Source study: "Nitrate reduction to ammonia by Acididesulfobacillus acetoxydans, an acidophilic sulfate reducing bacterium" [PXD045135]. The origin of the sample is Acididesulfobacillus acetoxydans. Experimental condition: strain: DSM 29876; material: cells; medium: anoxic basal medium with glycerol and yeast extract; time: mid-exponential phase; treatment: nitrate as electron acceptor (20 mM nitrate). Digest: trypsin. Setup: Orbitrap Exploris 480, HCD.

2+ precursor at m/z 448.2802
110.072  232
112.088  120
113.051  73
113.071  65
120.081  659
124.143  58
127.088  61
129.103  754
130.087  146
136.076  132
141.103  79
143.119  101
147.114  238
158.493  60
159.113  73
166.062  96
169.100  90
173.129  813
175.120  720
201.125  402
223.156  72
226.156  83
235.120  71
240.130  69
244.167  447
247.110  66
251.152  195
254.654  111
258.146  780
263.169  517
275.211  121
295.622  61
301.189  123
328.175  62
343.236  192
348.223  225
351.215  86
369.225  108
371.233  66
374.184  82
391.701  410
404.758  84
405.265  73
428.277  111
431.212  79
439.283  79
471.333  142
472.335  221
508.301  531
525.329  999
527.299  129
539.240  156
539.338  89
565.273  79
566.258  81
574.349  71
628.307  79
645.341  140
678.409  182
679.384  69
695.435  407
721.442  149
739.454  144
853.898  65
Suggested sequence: SLGLPPRR
P(correct): 99%
Molecular formula: C39H70N14O10
Theoretical neutral mass: 894.5399 Da
Cleavages seen: 6 of 7
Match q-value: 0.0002
Organism: Acididesulfobacillus acetoxydans
Residues whose order the peaks leave open: P6-R7
Fragment ions:
y4	525.329
a2	173.129
b3	258.146
y1	175.120
y4-NH3	508.301
y4(2+)	263.169
y6	695.435
b2	201.125
y6(2+)	348.223
a4	343.236
y6-NH3	678.409
b7	721.442
imm(R-NH3)	112.088
y4-NH3(2+)	254.654
y3	428.277
int PPR	351.215
y7(2+)	404.758
p-H2O(2+)	439.283
b4	371.233